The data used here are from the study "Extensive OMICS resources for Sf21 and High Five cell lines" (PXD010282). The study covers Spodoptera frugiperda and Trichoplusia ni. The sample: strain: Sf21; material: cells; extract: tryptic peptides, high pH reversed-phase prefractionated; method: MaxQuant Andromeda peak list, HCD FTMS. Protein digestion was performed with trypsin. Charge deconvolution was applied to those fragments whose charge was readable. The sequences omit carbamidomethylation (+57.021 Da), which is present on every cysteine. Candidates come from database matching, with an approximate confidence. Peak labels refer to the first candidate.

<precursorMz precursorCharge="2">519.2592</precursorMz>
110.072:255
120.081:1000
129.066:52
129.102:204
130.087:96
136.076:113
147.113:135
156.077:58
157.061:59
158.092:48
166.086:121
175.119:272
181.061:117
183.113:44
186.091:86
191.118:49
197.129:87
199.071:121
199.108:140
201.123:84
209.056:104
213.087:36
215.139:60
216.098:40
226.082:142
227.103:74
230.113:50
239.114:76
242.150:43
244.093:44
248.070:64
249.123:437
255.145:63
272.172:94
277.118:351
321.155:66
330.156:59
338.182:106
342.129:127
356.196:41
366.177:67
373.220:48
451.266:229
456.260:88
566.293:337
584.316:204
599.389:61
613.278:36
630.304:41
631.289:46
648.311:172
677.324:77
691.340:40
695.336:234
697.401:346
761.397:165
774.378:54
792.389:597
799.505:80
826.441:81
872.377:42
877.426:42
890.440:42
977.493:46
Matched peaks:
mz,ion
175.119,y1 +R
272.172,y2 +P
373.220,y3 +T
648.311,y5 +QM(+15.99)
761.397,y6 +I
890.440,y7 +E
277.118,b2 +FE
158.092,y1-NH3
255.145,y2-NH3
356.196,y3-NH3
456.260,y4-CH4SO
584.316,y5-CH4SO
630.304,y5-H2O
631.289,y5-NH3
697.401,y6-CH4SO
826.441,y7-CH4SO
249.123,a2
120.081,immonium F
Rank 1: FEIQM(+15.99)TPR (confident)
Mods: oxidation on M5; Elemental formula: C45H72N12O14S; Monoisotopic mass: 1036.5012 Da; Precursor error: +2.6 ppm; Bond coverage: 6 of 7; Measured neutral mass: 1036.504 Da; Order taken from the database: Q4-M5